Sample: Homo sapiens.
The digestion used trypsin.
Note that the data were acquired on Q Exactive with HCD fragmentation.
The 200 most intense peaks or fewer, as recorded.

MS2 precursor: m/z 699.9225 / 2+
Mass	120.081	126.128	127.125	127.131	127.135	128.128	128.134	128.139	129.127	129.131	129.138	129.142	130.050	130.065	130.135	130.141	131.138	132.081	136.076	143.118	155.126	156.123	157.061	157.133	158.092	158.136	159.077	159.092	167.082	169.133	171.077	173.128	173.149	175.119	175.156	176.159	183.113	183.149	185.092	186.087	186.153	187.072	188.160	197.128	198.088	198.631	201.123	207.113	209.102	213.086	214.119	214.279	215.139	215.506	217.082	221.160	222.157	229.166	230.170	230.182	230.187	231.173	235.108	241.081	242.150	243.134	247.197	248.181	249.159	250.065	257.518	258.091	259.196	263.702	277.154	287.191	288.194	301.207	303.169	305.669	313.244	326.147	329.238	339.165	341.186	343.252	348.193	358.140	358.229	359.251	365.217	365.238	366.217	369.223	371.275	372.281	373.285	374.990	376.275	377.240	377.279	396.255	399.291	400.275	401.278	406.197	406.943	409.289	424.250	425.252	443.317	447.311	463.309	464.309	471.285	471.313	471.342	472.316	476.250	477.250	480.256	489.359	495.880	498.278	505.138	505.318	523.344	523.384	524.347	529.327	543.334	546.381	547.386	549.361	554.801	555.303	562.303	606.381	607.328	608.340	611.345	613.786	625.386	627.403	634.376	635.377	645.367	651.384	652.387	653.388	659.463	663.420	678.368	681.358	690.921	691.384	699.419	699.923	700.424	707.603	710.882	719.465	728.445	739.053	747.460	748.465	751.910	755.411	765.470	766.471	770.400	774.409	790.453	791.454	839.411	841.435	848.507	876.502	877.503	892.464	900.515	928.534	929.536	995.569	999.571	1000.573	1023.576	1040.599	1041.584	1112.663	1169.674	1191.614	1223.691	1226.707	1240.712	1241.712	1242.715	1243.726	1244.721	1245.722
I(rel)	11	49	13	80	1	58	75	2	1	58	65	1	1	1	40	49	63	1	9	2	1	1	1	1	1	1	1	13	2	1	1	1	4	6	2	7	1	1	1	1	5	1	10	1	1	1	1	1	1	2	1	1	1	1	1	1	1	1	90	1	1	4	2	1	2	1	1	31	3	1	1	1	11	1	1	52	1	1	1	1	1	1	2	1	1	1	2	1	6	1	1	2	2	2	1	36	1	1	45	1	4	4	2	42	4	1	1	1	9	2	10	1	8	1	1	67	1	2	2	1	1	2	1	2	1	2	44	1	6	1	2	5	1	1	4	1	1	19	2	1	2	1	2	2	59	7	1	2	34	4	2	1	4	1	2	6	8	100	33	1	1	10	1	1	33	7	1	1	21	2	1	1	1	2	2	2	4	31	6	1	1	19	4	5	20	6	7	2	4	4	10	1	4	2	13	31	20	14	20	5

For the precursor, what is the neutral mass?
The calculation (m/z − 1.00728) × 2 returns 1397.830 Da.

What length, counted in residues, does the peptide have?
Residue count: 8.

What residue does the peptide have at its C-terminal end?
The residue is lysine (K).

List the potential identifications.
[TMT6plex]-GIAYIEFK[TMT6plex] - secure

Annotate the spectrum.
699.923 p²⁺, 230.170 cleaved tag, 127.131 tag reporter, 128.134 tag reporter, 471.313 b3, 129.138 tag reporter, 131.138 tag reporter, 634.376 b4, 129.131 tag reporter, 128.128 tag reporter, 287.191 b1, 130.141 tag reporter, 126.128 tag reporter, 376.275 y1, 523.344 y2, 400.275 b2, 130.135 tag reporter, 372.281 a2, 652.387 y3, 700.424 p²⁺+i, 747.460 b5, 876.502 b6, 765.470 y4, 999.571 y6, 606.381 a4, 928.534 y5, 127.125 tag reporter, 120.081 immonium F, 259.196 a1, 719.465 a5, 443.317 a3, 136.076 immonium Y, 635.377 b4+i, 1023.576 b7, 748.465 b5+i, 877.503 b6+i, 524.347 y2+i, 1000.573 y6+i, 995.569 a7, 377.279 y1+i, 848.507 a6, 1112.663 y7, 401.278 b2+i, 231.173 cleaved tag+i, 929.536 y5+i, 653.388 y3+i, 249.159 internal YI-CO, 348.193 internal IAY, 472.316 b3+i, 766.471 y4+i, 690.921 p-H2O²⁺, 128.139 tag reporter, 235.108 internal AY, 129.127 tag reporter, 215.139 internal IE-CO, 243.134 internal IE, 277.154 internal YI, 406.197 internal YIE, 207.113 internal AY-CO, 373.285 a2+i, 129.142 tag reporter, 288.194 b1+i, 359.251 y1-NH3, 127.135 tag reporter

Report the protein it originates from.
Nucleolin (NCL, P19338), residues 430 to 437.

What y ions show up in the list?
y1, y2, y3, y4, y5, y6 and y7.

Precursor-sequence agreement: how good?
The calculated m/z equals 699.9235; accordingly, the error equals -1.4 ppm.

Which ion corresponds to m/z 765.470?
m/z 765.470 corresponds to y4, i.e. the last 4 residues (IEFK), charge 1+.